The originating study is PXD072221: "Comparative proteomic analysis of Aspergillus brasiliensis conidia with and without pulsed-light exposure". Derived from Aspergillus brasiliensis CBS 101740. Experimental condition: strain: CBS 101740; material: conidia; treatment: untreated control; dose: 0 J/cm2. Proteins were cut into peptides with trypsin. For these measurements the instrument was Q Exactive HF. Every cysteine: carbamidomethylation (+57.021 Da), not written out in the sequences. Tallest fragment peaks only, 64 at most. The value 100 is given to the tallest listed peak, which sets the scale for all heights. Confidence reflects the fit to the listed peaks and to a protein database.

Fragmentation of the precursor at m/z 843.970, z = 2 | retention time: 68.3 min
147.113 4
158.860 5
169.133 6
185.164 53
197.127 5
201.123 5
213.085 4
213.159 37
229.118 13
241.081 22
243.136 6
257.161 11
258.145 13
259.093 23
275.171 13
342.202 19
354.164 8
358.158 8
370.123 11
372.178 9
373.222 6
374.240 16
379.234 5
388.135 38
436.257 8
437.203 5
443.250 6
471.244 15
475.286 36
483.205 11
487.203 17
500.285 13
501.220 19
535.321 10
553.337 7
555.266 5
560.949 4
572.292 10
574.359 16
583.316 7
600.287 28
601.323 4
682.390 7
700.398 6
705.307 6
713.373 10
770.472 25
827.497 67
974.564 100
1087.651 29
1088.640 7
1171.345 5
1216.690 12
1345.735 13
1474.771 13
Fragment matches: {"974.564": "y(9)", "827.497": "y(8)", "185.164": "a(2)", "388.135": "int EEE", "213.159": "b(2)", "475.286": "y(4)", "1087.651": "y(10)", "600.287": "b(5)", "770.472": "y(7)", "259.093": "int EE", "241.081": "int EE-H2O", "501.220": "int EEEI", "342.202": "b(3)", "487.203": "int VEEE", "574.359": "y(5)", "374.240": "y(3)", "471.244": "b(4)", "275.171": "y(2)", "258.145": "y(2)-NH3", "1345.735": "y(12)", "1474.771": "y(13)", "229.118": "int VE", "1216.690": "y(11)", "257.161": "y(2)-H2O", "370.123": "int EEE-H2O", "572.292": "a(5)", "535.321": "y(10)-H2O++", "713.373": "b(6)", "372.178": "int EEI", "354.164": "int EEI-H2O", "358.158": "int VEE", "443.250": "a(4)", "243.136": "int EI", "169.133": "int PV-CO", "197.127": "int PV", "201.123": "int VT", "147.113": "y(1)"}
Best candidate: IVEEEIFGPVVTVQK (confidence 99%)
Mods: none
Calculated mass: 1685.9240 Da
Explained intensity: 87%
Backbone bonds with an ion: 12 of 14
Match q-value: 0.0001
Source protein: Aldehyde dehydrogenase (ASPBRDRAFT_194438, A0A1L9UPC5)
Residues: 392-406
Species: Aspergillus brasiliensis
Neutral mass: 1685.925 Da
Stretches of unproven order: I1-V2, P9-V10